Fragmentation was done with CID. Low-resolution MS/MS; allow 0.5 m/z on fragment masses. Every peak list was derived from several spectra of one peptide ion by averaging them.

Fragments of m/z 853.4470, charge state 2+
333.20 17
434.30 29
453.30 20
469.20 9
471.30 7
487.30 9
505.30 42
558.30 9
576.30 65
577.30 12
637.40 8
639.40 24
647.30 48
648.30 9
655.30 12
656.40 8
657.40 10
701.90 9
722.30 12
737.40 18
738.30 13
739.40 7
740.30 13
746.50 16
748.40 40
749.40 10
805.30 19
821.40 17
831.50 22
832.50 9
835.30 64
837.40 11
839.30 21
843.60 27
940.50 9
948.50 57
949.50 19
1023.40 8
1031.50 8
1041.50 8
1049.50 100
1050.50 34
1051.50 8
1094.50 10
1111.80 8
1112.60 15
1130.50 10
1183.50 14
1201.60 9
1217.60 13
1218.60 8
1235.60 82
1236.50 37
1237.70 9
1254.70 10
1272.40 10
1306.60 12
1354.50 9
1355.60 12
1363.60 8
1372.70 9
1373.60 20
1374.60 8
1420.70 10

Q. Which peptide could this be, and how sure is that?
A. TLAGGAWTVTTAAATSAR, 99%

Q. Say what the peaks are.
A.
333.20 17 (y3)
434.30 29 (y4)
453.30 20 (b6-H2O)
469.20 9 (?)
471.30 7 (b6)
487.30 9 (y5-H2O)
505.30 42 (y5)
558.30 9 (y6-H2O)
576.30 65 (y6)
577.30 12 (y6 isotope)
637.40 8 (?)
639.40 24 (b7-H2O)
647.30 48 (y7)
648.30 9 (y7 isotope)
655.30 12 (?)
656.40 8 (?)
657.40 10 (b7)
701.90 9 (?)
722.30 12 (?)
737.40 18 (?)
738.30 13 (?)
739.40 7 (?)
740.30 13 (b8-H2O)
746.50 16 (y16++)
748.40 40 (y8)
749.40 10 (y8 isotope)
805.30 19 (?)
821.40 17 (?)
831.50 22 (?)
832.50 9 (?)
835.30 64 (?)
837.40 11 (?)
839.30 21 (?)
843.60 27 (?)
940.50 9 (b10-H2O)
948.50 57 (y10)
949.50 19 (y10 isotope)
1023.40 8 (?)
1031.50 8 (?)
1041.50 8 (b11-H2O)
1049.50 100 (y11)
1050.50 34 (y11 isotope)
1051.50 8 (?)
1094.50 10 (?)
1111.80 8 (?)
1112.60 15 (b12-H2O)
1130.50 10 (b12)
1183.50 14 (?)
1201.60 9 (b13)
1217.60 13 (y12-H2O)
1218.60 8 (?)
1235.60 82 (y12)
1236.50 37 (y12 isotope)
1237.70 9 (?)
1254.70 10 (b14-H2O)
1272.40 10 (?)
1306.60 12 (y13)
1354.50 9 (?)
1355.60 12 (b15-H2O)
1363.60 8 (y14)
1372.70 9 (?)
1373.60 20 (b15)
1374.60 8 (b15 isotope)
1420.70 10 (y15)

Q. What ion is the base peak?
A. The signal at m/z 1049.50 corresponds to y11, namely the last 11 residues (TVTTAAATSAR), charge 1+.

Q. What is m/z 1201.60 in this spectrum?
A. The ion b13 accounts for m/z 1201.60: the first 13 residues (TLAGGAWTVTTAA), charge 1+.

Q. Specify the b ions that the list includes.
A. b6, b7, b12, b13 and b15.